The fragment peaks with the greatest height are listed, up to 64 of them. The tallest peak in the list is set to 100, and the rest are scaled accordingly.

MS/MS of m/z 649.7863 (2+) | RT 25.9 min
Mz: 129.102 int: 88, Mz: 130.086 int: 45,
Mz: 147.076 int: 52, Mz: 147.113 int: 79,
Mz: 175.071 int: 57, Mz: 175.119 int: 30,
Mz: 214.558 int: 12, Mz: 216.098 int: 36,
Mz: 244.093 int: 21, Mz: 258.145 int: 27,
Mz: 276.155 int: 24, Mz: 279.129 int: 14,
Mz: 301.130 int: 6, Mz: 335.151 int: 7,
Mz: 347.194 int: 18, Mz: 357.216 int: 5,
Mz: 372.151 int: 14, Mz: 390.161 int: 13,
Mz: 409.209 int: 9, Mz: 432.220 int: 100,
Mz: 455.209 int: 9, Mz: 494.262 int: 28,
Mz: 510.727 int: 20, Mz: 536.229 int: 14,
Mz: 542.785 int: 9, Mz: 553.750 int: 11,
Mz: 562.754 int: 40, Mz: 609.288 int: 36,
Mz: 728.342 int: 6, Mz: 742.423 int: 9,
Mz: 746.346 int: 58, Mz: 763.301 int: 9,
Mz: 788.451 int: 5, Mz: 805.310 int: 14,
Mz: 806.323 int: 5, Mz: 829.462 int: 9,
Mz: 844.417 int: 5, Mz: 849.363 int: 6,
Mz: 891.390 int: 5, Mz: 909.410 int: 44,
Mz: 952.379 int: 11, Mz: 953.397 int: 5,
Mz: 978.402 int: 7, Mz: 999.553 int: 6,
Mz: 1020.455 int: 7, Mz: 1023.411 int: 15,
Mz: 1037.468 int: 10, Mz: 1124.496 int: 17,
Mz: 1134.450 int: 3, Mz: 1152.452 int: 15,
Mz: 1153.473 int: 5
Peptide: SSSQYHDFAEK
Est. probability: 0.99
Competing matches: none found
Formula: C56H79N15O21
Explained intensity: 74%
Cleavages seen: 9 of 10
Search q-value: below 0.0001
Species: Mus musculus
Measured neutral mass: 1297.558 Da
Residues whose order the peaks leave open: none
Explained peaks: 129.102 y(1)-H2O, 130.086 y(1)-NH3, 147.076 a(2), 147.113 y(1), 175.071 b(2), 216.098 int(SQ), 244.093 b(3)-H2O, 258.145 y(2)-H2O, 276.155 y(2), 301.130 int(YH), 347.194 y(3), 372.151 b(4)-H2O, 390.161 b(4), 455.209 y(7)++, 494.262 y(4), 510.727 y(8)-NH3++, 553.750 y(9)-H2O++, 562.754 y(9)++, 609.288 y(5), 728.342 y(6)-H2O, 746.346 y(6), 805.310 b(7), 909.410 y(7), 952.379 b(8), 1023.411 b(9), 1037.468 y(8), 1124.496 y(9), 1134.450 b(10)-H2O, 1152.452 b(10)

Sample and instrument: This one is from Mus musculus. Conditions of this sample: material: nuclear extract; extract: GFP-trap immunoprecipitate. Proteins were cut into peptides with trypsin. Spectra were acquired by HCD fragmentation; the instrument was Q Exactive HF-X.